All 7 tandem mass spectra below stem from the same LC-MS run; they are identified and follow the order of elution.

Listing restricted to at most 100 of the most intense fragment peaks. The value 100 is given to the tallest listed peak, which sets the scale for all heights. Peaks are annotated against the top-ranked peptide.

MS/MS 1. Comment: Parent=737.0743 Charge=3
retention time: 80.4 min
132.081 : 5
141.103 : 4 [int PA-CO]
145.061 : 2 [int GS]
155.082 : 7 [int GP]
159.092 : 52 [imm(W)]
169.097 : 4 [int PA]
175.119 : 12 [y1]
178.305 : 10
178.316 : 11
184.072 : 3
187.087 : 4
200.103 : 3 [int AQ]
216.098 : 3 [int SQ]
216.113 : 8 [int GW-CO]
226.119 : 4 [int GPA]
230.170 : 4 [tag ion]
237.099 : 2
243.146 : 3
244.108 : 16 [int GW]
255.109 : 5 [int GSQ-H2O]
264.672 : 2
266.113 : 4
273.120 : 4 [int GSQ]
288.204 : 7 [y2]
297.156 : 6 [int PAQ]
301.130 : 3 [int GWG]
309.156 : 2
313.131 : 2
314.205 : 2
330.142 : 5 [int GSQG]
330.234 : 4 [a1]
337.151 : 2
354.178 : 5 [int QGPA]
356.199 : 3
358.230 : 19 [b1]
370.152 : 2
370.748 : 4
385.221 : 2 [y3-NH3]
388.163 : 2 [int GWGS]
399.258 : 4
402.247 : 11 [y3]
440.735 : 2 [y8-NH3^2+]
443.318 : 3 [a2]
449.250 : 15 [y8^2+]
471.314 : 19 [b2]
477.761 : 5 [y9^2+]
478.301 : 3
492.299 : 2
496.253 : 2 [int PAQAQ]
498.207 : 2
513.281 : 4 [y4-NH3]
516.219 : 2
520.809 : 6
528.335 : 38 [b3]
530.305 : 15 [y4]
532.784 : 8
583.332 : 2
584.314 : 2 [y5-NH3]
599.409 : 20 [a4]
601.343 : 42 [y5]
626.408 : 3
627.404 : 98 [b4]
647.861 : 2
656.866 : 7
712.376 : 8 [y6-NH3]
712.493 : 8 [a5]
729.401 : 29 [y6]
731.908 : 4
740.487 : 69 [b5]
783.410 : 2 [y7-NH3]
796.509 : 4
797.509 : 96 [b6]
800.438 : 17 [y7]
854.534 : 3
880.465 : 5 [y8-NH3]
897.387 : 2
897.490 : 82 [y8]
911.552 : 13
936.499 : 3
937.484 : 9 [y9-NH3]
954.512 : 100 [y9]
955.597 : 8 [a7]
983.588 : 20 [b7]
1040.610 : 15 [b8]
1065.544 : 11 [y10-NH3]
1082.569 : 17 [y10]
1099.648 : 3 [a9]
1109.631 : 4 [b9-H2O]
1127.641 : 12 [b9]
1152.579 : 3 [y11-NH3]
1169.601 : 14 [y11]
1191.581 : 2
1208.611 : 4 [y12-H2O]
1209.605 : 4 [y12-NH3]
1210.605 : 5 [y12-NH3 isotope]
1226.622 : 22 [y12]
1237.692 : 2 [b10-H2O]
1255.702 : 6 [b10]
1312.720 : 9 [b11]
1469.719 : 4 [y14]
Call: (tmt)-QIGVIGWGSQGPAQAQNLR
Estimated probability: 0.99
Taxon: Arabidopsis thaliana

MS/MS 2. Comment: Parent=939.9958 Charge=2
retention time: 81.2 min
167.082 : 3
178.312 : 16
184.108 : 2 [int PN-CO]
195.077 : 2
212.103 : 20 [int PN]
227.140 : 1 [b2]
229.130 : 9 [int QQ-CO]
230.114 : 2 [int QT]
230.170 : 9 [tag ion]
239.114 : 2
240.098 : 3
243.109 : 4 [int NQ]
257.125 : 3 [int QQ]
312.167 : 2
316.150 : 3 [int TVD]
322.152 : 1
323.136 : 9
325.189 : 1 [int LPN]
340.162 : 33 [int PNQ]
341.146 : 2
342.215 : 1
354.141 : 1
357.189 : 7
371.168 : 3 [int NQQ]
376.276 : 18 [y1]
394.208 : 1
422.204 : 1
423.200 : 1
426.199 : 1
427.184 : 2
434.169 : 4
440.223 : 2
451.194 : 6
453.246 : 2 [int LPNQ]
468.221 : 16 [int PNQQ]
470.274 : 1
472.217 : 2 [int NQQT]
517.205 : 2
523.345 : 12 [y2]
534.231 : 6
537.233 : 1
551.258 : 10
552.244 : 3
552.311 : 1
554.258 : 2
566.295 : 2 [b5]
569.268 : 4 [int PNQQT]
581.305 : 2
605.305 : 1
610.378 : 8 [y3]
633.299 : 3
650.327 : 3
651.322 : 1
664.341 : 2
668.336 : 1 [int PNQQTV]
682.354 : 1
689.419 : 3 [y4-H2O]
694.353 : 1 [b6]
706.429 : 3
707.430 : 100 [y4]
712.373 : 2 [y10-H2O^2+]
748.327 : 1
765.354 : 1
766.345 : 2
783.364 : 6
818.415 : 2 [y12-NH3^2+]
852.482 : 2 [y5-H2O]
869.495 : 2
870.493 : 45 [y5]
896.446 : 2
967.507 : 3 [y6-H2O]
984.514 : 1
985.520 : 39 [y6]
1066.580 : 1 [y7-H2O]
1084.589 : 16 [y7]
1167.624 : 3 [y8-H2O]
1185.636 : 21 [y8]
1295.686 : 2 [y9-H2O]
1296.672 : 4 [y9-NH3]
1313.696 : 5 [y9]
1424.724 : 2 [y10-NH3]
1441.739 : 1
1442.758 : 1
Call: (ac)-ALPNQQTVDYPSFK(tmt)
Estimated probability: 0.99

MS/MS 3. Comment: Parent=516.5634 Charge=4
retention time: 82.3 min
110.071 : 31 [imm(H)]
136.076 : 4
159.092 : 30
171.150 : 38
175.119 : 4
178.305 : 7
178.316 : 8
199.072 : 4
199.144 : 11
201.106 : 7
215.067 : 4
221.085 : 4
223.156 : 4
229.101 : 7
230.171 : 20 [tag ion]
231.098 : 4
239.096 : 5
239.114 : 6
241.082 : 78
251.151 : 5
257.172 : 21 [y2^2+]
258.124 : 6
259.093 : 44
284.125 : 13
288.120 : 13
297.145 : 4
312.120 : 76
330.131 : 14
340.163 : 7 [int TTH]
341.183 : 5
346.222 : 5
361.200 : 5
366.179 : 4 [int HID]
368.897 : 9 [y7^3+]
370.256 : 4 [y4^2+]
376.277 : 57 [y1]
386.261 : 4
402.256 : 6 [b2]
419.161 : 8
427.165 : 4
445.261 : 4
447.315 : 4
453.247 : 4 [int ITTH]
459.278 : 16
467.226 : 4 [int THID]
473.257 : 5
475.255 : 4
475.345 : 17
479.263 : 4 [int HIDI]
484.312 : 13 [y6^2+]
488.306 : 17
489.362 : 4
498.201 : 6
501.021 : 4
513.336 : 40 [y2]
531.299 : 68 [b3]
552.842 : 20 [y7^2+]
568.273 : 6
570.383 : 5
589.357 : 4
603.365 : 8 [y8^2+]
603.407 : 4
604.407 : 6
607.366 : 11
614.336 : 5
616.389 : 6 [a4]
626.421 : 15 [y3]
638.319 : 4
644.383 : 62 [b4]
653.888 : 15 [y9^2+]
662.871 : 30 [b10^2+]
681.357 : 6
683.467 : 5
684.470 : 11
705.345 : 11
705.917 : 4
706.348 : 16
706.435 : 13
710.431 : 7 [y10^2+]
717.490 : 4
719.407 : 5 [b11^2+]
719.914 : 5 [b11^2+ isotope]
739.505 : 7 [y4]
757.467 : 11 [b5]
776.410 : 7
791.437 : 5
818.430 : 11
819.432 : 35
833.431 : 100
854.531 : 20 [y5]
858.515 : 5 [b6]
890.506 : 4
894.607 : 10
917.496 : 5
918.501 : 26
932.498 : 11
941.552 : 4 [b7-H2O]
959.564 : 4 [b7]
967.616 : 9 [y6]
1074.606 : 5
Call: (tmt)-ATEIITTHIDILHK(tmt)
Estimated probability: 0.99

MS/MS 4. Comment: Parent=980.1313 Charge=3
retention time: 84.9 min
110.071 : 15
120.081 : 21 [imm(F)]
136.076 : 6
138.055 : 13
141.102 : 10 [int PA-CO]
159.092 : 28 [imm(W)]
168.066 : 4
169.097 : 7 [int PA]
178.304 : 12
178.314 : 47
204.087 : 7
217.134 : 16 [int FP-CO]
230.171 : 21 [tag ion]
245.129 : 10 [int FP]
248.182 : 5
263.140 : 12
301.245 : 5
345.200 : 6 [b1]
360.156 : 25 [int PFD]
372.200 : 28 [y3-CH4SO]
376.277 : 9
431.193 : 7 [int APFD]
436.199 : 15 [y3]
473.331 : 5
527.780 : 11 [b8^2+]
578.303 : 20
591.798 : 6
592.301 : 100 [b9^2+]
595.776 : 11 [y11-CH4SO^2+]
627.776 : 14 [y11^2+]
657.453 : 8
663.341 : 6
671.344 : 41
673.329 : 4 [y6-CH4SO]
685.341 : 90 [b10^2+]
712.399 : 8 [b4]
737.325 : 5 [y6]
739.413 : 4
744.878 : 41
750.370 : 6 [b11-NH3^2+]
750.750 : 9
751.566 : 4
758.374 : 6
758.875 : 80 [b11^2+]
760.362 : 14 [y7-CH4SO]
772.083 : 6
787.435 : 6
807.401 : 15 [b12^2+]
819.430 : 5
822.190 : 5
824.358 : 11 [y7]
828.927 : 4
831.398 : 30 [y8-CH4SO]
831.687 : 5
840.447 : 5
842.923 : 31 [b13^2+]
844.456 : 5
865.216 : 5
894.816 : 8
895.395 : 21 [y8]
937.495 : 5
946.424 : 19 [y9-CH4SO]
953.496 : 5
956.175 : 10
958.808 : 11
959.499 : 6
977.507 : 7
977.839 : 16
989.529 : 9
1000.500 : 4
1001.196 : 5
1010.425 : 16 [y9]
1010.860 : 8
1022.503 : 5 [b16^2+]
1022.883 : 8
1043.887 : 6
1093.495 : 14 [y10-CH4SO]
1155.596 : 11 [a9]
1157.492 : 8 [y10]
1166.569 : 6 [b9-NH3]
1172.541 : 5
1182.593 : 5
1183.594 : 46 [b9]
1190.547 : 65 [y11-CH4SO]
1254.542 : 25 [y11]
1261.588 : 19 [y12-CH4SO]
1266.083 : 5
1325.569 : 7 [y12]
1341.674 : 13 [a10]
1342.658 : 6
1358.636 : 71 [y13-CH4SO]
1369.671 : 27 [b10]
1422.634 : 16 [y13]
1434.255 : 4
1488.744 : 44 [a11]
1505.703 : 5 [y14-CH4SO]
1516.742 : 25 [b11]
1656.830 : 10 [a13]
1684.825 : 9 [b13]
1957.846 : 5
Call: (tmt)-DRPNPSTGEWFPAPFDASSVDNM(ox)R
Estimated probability: 0.99

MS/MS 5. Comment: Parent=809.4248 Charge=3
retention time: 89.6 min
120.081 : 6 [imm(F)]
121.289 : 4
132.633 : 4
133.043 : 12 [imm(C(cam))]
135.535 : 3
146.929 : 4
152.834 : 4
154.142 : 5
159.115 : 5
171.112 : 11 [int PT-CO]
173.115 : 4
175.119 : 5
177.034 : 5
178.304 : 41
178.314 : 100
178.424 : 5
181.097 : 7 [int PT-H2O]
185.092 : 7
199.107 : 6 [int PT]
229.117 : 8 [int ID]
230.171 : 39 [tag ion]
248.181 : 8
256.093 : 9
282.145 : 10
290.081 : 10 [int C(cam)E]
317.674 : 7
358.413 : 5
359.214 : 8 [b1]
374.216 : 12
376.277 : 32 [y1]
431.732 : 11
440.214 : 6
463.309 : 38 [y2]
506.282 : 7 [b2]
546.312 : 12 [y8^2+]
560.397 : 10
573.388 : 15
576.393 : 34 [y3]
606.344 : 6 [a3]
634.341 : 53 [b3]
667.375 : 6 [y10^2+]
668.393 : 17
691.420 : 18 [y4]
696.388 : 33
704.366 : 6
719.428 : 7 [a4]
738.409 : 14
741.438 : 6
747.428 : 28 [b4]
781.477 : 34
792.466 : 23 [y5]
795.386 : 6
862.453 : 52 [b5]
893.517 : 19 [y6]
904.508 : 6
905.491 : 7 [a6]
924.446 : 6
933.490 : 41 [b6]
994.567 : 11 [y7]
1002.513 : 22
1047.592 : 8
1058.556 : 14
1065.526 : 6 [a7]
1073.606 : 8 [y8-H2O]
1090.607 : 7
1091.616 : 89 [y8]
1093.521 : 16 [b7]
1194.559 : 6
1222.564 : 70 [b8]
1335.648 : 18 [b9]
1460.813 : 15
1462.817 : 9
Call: (tmt)-EFQIDAC(cam)EIPTTTDLSK(tmt)
Estimated probability: 0.99

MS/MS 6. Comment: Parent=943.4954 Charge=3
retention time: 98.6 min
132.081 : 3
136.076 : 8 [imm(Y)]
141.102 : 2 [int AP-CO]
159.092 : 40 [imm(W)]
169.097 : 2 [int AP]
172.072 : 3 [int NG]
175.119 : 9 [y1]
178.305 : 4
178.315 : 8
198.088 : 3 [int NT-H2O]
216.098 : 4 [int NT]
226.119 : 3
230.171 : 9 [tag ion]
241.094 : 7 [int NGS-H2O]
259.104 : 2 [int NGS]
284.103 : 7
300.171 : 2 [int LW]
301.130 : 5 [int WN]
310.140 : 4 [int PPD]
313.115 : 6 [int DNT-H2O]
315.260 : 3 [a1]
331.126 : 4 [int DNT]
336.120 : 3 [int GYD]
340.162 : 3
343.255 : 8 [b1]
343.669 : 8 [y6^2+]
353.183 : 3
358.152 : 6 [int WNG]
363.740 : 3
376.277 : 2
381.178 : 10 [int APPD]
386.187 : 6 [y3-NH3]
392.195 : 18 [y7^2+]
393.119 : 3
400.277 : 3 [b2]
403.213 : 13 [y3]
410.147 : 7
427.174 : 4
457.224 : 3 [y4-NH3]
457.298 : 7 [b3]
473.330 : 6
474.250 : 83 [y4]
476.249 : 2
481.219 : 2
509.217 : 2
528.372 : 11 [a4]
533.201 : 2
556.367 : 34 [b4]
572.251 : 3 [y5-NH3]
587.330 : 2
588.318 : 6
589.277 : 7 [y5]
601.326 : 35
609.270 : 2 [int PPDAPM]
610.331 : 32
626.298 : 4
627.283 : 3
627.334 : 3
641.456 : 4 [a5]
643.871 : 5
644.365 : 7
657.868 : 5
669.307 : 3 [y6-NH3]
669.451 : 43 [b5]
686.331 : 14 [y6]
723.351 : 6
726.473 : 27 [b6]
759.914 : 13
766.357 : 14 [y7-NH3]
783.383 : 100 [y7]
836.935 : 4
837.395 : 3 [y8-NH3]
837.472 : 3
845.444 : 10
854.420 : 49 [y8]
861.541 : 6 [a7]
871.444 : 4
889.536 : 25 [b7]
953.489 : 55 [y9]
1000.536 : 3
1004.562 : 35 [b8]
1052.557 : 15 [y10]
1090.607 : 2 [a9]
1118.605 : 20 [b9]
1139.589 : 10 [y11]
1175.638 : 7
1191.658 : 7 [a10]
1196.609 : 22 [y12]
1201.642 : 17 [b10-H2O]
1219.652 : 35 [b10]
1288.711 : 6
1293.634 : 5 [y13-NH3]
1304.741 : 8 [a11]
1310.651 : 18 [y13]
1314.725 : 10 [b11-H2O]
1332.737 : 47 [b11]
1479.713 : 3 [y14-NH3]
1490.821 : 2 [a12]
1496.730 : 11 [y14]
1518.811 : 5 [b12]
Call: (tmt)-IGGVIGYDNTLWNGSVVAPPDAPMR
Estimated probability: 0.99
Taxon: Arabidopsis thaliana

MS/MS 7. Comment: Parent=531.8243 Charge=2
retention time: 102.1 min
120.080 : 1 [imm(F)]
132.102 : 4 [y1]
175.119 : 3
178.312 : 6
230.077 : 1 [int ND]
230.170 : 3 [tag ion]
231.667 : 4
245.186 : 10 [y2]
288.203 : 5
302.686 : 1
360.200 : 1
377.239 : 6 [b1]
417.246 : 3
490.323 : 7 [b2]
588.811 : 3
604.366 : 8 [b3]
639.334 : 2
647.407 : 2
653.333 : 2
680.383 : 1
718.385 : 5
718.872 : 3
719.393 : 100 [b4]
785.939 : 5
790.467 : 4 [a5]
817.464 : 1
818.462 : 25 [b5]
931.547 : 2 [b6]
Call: (tmt)-FINDVLL
Estimated probability: 0.99

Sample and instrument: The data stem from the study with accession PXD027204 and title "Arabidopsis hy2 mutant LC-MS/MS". Species: Arabidopsis thaliana. Enzyme: trypsin. Mass spectrometer Orbitrap Fusion Lumos, fragmentation HCD.